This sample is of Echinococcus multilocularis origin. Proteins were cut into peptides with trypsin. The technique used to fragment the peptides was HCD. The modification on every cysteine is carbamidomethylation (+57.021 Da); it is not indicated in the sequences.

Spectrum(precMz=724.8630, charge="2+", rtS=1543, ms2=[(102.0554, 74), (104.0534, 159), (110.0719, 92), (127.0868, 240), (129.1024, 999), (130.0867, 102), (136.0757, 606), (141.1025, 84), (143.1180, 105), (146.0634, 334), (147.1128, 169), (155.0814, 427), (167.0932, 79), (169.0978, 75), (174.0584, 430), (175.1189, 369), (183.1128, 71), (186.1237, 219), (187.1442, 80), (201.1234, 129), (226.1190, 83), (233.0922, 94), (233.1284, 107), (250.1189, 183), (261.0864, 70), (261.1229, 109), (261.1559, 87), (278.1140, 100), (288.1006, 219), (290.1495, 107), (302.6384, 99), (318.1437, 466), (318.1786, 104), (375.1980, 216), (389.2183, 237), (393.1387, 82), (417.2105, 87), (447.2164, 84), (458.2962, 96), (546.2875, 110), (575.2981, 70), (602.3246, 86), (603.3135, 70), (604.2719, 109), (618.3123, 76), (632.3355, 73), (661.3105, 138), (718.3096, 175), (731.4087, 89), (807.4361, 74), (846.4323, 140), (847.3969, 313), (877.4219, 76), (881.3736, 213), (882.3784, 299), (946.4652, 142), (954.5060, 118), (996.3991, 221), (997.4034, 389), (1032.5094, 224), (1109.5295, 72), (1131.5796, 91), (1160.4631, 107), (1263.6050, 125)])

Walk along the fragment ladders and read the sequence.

Precursor m/z 724.8630 at 2+ works out to 1447.711 Da neutral mass.

Reading from the C-terminal end, the y series starts at water plus a proton (19.018):
y1 147.1128: +128.0950 = K
y2 261.1559: +114.0431 = N
y3 318.1786: +57.0227 = G
y4 447.2164: +129.0378 = E
y5 546.2875: +99.0711 = V
y6 661.3105: +115.0230 = D
y7 847.3969: +186.0864 = W
y8 946.4652: +99.0683 = V
y9 1109.5295: +163.0643 = Y
y11 1263.6050: +154.0755 = a mass that would fit G + P
Subtract the last y ion from the whole peptide (MH+): 185.11 = a mass that would fit G + K

b series read N-terminus first; origin at a proton (1.007):
b2 186.1237: +185.1164 = a mass that would fit G + K
b ion 602.3246: +416.2009 = an unassigned stretch

So far the sequence reads (185.1164 Da)(154.0755 Da)YVWDVEGNK, with masses in place of the unread parts.

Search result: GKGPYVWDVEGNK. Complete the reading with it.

- GK: calculated 185.116, observed 185.1164
- GP: calculated 154.074, observed 154.0755
Total: 1447.710 Da calculated, 1447.711 Da from the precursor.

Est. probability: 99%
Interpreted peaks: 129.1024: y1-H2O; 136.0757: imm. Y; 318.1437: int GPY; 847.3969: y7; 186.1237: b2; 147.1128: y1; 946.4652: y8; 661.3105: y6; 1263.6050: y11; 546.2875: y5; 318.1786: y3; 130.0867: y1-NH3; 417.2105: int GPYV; 261.1559: y2; 602.3246: b6; 447.2164: y4; 226.1190: b3-NH3; 169.0978: b2-NH3; 102.0554: imm. E; 1109.5295: y9